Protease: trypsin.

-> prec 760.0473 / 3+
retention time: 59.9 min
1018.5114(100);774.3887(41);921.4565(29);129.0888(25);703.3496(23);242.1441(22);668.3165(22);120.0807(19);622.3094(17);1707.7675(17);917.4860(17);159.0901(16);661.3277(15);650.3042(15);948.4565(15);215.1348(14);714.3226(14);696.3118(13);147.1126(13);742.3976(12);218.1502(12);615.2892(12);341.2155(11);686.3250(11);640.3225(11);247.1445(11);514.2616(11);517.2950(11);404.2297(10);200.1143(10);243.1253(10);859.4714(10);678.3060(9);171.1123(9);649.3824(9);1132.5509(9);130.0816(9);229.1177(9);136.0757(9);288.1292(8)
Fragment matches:
y1 +K: 147.1126
y2 +A: 218.1502
y3 +W: 404.2297
y6 +NNA: 703.3496
y7 +A: 774.3887
y8 +F: 921.4565
y9 +P: 1018.5114
y10 +N: 1132.5509
b6: 514.2616
b7 +F: 661.3277
b9 +VV: 859.4714
y6-NH3: 686.3250
y11-H2O++: 615.2892
internal VF: 247.1445
immonium F: 120.0807
immonium W: 159.0901
Possible identities: {"AGASQVFVVTADNPFANNAWAK": "near certain, 99%"}
Modified residues: none
Molecular formula: C103H152N28O31
Calculated monoisotopic mass: 2277.1178 Da
Share of listed intensity explained: 52%
Backbone bonds with an ion: 11 of 21
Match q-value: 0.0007
Neutral mass: 2277.120 Da